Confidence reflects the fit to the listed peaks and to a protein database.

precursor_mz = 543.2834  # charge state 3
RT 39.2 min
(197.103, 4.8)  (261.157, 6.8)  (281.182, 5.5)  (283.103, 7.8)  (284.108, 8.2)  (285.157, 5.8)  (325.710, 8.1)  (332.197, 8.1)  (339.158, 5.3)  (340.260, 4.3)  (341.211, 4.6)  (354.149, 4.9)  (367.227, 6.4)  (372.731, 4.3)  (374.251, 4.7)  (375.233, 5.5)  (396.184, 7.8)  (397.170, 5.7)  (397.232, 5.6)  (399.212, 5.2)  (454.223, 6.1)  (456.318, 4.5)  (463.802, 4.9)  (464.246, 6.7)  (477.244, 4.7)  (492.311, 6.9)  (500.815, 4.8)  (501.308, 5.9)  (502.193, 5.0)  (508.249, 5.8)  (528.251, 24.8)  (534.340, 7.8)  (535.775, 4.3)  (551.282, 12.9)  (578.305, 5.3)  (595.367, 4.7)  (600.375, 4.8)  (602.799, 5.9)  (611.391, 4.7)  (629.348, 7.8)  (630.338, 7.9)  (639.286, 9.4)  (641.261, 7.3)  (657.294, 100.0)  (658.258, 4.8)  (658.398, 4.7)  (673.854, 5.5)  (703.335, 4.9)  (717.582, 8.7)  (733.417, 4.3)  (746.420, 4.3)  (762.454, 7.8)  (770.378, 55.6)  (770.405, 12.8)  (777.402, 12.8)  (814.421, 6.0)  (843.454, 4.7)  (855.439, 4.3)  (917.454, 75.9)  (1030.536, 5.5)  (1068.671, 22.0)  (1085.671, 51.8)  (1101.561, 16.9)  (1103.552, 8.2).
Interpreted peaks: int. IF = 261.16, b_3-H2O = 283.10, int. GNL = 285.16, int. AIF = 332.20, b_4-H2O = 396.18, b_4-NH3 = 397.17, y_3 = 399.21, y_4 = 528.25, y_9^2+ = 551.28, y_5-H2O = 639.29, y_5 = 657.29, y_6 = 770.38, parent^2+ = 814.42, y_7 = 917.45, y_8 = 1030.54, y_9 = 1101.56
Sequence: EGNLIAIFLEEHSR [99%]
Molecular formula: C72H114N20O23; Cleavages seen: 7 of 13; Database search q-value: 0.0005; Source protein: Dynamin-binding protein (Dnmbp, Q6TXD4); Protein positions: 1217-1230; Taxon: Mus musculus; Measured neutral mass: 1626.828 Da; Order not fixed by the main ion series: E1-I5, H12-R14

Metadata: Source species: Mus musculus. Recorded for this sample: material: bone marrow myeloma cells; treatment: immunoprecipitation with anti-YBX1 antibody; extract: YBX1 immunoprecipitate, in-gel trypsin digest. Proteins were cut into peptides with trypsin. Fragmentation by CID; spectra measured on Q Exactive HF.